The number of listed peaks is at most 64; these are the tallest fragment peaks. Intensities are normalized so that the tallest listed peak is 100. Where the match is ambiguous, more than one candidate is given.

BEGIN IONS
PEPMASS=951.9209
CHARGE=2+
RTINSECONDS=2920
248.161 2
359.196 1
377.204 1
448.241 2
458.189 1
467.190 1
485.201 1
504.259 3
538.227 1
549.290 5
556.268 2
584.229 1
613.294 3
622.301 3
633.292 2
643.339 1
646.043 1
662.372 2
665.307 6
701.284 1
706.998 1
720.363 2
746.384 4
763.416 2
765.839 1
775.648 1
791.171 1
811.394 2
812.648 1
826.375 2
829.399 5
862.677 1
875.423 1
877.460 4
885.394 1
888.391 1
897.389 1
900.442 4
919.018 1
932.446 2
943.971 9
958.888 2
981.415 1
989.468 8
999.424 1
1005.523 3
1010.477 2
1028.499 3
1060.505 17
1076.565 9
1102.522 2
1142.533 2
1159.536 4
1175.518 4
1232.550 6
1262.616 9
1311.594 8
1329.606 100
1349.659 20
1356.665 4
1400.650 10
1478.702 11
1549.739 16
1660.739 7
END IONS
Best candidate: AGSTDAAPGDAGGEIEGANSR - fairly confident, 90%
Elemental formula: C74H119N25O34
Monoisotopic mass: 1901.8351 Da
Mass error: -4.1 ppm
Share of listed intensity explained: 50%
Bonds covered: 11 of 20
Order taken from the database: A1-A6, G17-R21
Peak annotations: 504.259 -> y5; 633.292 -> y6 +E; 746.384 -> y7 +I; 875.423 -> y8 +E; 932.446 -> y9 +G; 989.468 -> y10 +G; 1060.505 -> y11 +A; 1175.518 -> y12 +D; 1232.550 -> y13 +G; 1329.606 -> y14 +P; 665.307 -> y14²⁺; 1400.650 -> y15 +A; 1311.594 -> y14-H2O; 485.201 -> b6-H2O

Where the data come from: Species listed for the study: Homo sapiens and Toxoplasma gondii RH. The sample: strain: RH AP2XII-1 mAID / AP2XI-2 mAID; material: infected human foreskin fibroblast cells; genotype: AP2XII-1 and AP2XI-2 conditional double knockdown (auxin-inducible degron); treatment: indole-3-acetic acid (AP2 depletion); time: 48 h; medium: DMEM with 10% fetal bovine serum. Cleavage enzyme: trypsin. Data acquired on Q Exactive HF.